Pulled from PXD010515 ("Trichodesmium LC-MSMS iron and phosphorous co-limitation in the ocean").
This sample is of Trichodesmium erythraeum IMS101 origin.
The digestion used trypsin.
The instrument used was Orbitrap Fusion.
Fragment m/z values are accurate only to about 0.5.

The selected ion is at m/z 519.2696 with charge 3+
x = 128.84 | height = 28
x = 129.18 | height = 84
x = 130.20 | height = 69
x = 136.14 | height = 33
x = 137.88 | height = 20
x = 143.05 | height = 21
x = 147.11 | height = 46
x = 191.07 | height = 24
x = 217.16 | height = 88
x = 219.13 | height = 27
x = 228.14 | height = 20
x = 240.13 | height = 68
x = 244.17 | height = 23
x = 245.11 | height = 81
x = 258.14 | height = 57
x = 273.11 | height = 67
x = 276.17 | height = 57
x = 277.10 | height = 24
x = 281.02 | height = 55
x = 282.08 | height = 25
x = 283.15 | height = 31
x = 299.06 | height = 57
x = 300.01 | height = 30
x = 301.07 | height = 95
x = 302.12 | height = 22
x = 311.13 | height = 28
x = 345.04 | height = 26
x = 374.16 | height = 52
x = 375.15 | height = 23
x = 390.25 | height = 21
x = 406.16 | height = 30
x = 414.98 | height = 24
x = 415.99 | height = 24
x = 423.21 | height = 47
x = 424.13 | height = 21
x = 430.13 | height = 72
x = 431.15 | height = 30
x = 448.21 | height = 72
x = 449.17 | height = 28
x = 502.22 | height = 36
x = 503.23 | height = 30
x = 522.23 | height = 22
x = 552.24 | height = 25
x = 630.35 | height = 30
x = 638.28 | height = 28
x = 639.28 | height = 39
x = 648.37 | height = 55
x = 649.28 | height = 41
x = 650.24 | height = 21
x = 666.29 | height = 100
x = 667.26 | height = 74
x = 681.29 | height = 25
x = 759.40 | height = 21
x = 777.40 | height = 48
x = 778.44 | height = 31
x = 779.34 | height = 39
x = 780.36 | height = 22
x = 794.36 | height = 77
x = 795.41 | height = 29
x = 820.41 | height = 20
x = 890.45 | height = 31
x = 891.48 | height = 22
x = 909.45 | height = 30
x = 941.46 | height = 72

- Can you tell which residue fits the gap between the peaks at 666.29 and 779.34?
  The gap comes to 113.05. The residue that fits is leucine or isoleucine (L/I), residue mass 113.08.

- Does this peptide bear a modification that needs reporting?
  No.

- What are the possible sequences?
  HYFAFLEKPFEK - 0.99

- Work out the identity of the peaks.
  y1 = 147.11, y2 = 276.17, y3 = 423.21, y5 = 648.37, y6 = 777.40, y7 = 890.45, b2 = 301.07, b3 = 448.21, b5 = 666.29, b6 = 779.34, b6++ = 390.25, y3-NH3 = 406.16, y5-H2O = 630.35, y6-H2O = 759.40, b2-H2O = 283.15, b3-H2O = 430.13, a2 = 273.11, a5 = 638.28, imm(Y) = 136.14, b3 iso1 = 449.17, y6 iso1 = 778.44, b6 iso1 = 780.36, y7 iso1 = 891.48